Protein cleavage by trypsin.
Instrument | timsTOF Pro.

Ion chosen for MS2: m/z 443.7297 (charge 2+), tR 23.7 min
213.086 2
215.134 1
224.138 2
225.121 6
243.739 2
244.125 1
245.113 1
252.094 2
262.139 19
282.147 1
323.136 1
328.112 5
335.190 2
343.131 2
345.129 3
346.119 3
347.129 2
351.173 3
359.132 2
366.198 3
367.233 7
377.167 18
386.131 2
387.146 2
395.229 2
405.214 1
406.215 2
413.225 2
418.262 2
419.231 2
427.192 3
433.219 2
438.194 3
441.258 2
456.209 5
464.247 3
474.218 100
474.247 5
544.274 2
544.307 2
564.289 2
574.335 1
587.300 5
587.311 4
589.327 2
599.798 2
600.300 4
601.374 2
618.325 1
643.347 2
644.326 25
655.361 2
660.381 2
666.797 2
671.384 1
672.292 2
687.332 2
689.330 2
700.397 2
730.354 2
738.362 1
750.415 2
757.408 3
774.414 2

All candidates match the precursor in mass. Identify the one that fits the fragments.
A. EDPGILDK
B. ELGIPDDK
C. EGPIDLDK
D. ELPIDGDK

ELGIPDDK, candidate B. Matched ions (b and y): 2 for A, 6 for B, 3 for C and 3 for D.

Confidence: 0.99
Assignments: 474.22 y4; 644.33 y6; 262.14 y2; 377.17 y3; 225.12 b2-18; 328.11 int PDD; 456.21 y4-18; 587.30 y5; 757.41 y7; 213.09 int PD; 395.23 b4-18; 245.11 y2-17; 282.15 b3-18